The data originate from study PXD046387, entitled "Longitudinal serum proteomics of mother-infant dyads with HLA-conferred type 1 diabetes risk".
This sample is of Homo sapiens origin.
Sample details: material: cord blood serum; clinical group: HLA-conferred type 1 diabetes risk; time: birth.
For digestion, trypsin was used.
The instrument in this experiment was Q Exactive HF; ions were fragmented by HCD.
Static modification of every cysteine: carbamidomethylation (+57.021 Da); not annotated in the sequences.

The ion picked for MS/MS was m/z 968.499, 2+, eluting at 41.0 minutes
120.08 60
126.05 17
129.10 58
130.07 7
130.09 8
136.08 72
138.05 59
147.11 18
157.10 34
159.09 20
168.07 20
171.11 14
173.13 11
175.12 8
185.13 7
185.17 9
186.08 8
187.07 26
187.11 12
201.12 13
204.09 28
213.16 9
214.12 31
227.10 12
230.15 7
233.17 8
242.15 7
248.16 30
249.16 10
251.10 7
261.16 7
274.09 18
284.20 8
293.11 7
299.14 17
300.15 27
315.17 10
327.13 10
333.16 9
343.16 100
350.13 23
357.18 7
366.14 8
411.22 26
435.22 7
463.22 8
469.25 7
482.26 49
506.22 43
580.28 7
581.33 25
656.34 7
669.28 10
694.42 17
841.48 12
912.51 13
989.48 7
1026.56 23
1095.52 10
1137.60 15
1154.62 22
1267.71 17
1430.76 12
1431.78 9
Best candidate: (carb)-LGEYYLQNAFLVAYTK (prob. 0.90)
PTMs: carbamylation on the N-terminus; Formula: C92H134N20O26; Intensity explained: 72%; Bond coverage: 15 of 15; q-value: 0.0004; Protein match: Alpha-fetoprotein (AFP, P02771); Protein positions: 422-437; Organism: Homo sapiens
Fragment ions: immonium F = 120.08 | a_1 = 129.10 | y_1-NH3 = 130.09 | immonium Y = 136.08 | y_1 = 147.11 | b_1 = 157.10 | int VA = 171.11 | int LV-CO = 185.17 | int GE = 187.07 | int LV = 213.16 | b_2 = 214.12 | y_2-H2O = 230.15 | int FL-CO = 233.17 | int LQ = 242.15 | y_2 = 248.16 | int FL = 261.16 | int LVA = 284.20 | int EY = 293.11 | int YY-CO = 299.14 | a_3 = 315.17 | int YY = 327.13 | int NAF = 333.16 | b_3 = 343.16 | int GEY = 350.13 | y_3 = 411.22 | int VAYT = 435.22 | y_4 = 482.26 | b_4 = 506.22 | y_5 = 581.33 | b_5 = 669.28 | y_6 = 694.42 | y_7 = 841.48 | y_8 = 912.51 | y_9 = 1026.56 | b_9 = 1095.52 | y_10-NH3 = 1137.60 | y_10 = 1154.62 | y_11 = 1267.71 | y_12 = 1430.76